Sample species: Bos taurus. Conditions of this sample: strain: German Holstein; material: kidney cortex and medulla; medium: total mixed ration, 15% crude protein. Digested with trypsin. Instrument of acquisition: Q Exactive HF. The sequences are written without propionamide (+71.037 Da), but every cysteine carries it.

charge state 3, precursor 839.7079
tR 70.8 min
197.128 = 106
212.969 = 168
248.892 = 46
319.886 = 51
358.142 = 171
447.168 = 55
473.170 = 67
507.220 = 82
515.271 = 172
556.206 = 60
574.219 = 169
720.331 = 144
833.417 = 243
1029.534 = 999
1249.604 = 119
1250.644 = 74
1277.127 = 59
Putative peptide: EVM[Oxidation]DTWTNQM[Oxidation]GYPVLNVDNMK
Estimated probability: 90%
PTMs: oxidation on M3 and oxidation on M10; Mass error: -0.1 ppm; Bond coverage: 4 of 20; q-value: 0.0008; Protein: Glutamyl aminopeptidase (ENPEP, Q32LQ0); Neutral mass: 2516.102 Da
Annotation:
y9 1029.534
y7 833.417
y9(2+) 515.271
b3-H2O 358.142
b5-H2O 574.219
y6 720.331
internal-PV 197.128
y4 507.220
b4-H2O 473.170